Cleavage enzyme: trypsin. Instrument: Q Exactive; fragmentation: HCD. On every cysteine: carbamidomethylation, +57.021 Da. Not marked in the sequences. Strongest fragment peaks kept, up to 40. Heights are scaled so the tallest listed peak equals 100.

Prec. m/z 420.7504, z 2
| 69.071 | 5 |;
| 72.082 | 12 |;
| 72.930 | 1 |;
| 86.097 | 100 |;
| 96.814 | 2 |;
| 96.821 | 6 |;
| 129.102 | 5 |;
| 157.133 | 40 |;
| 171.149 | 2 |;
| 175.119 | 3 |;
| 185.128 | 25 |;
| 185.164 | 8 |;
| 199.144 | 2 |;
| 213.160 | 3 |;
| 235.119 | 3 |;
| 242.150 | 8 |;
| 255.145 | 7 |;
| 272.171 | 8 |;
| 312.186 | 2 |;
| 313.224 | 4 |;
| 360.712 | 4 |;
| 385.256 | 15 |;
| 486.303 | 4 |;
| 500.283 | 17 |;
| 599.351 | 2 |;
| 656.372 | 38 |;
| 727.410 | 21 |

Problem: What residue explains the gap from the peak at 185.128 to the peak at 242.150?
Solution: The match is glycine (G): gap 57.022, residue mass 57.021.

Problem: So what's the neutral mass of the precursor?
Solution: Computed: 839.486 Da. Method: (m/z − 1.00728) × 2.

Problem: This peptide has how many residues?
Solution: Peptide length = 8 residues.

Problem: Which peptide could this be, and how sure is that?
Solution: IAGVDIPR
ID confidence: 99%
Not ruled out: n/a

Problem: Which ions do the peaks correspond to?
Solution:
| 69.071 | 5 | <?>;
| 72.082 | 12 | <imm(V)>;
| 72.930 | 1 | <?>;
| 86.097 | 100 | <imm(L/I)>;
| 96.814 | 2 | <?>;
| 96.821 | 6 | <?>;
| 129.102 | 5 | <?>;
| 157.133 | 40 | <a2>;
| 171.149 | 2 | <?>;
| 175.119 | 3 | <y1>;
| 185.128 | 25 | <b2>;
| 185.164 | 8 | <?>;
| 199.144 | 2 | <?>;
| 213.160 | 3 | <?>;
| 235.119 | 3 | <?>;
| 242.150 | 8 | <b3>;
| 255.145 | 7 | <y2-NH3>;
| 272.171 | 8 | <y2>;
| 312.186 | 2 | <?>;
| 313.224 | 4 | <?>;
| 360.712 | 4 | <?>;
| 385.256 | 15 | <y3>;
| 486.303 | 4 | <?>;
| 500.283 | 17 | <y4>;
| 599.351 | 2 | <y5>;
| 656.372 | 38 | <y6>;
| 727.410 | 21 | <y7>